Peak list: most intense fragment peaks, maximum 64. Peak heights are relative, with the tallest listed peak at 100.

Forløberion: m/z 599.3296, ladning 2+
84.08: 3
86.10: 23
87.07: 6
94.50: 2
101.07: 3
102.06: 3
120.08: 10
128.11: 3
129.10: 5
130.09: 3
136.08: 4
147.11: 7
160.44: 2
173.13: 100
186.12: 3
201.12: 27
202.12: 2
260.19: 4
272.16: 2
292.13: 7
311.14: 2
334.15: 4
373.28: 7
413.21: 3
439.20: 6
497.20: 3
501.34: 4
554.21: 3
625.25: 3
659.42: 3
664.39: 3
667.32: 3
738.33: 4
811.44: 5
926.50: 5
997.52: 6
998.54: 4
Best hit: SLADFYQLLK, very high, 99%
Modified residues: none
Elemental formula: C57H88N12O16
Theoretical neutral mass: 1196.6441 Da
Precursor mass error: +0.4 ppm
Explained intensity: 82%
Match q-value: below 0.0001
Protein: UDP-N-acetylglucosamine--N-acetylmuramyl-(pentapeptide) pyrophosphoryl-undecaprenol N-acetylglucosamine transferase (murG, P0CB60)
Protein's organism: Streptococcus pneumoniae
Observed mass: 1196.645 Da
Residues the ladder does not order: S1-L2, D4-F5
Annotation:
- K-17 immonium, 84.08
- L/I immonium, 86.10
- Q immonium, 101.07
- F immonium, 120.08
- y1-18, 129.10
- y1-17, 130.09
- Y immonium, 136.08
- y1, 147.11
- a2, 173.13
- b2, 201.12
- y2, 260.19
- b3, 272.16
- int(YQ), 292.13
- int(FY), 311.14
- y3, 373.28
- int(FYQ), 439.20
- int(ADFY), 497.20
- y4, 501.34
- y5, 664.39
- y7, 926.50
- y8, 997.52

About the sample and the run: Sample organism: Streptococcus pneumoniae TIGR4. The study checks for ribosomal protein bL27 and its N-terminal processing in purified 70S ribosomes of Streptococcus pneumoniae. Ribosomes from wild-type TIGR4 are compared with those from a TIGR4 mutant lacking the Prp protease, one run each. Recorded for this sample: strain: TIGR4; material: purified 70S ribosome; genotype: wild type; extract: in-gel trypsin digest, three gel slices. The protease used was trypsin. Spectra from Q Exactive HF.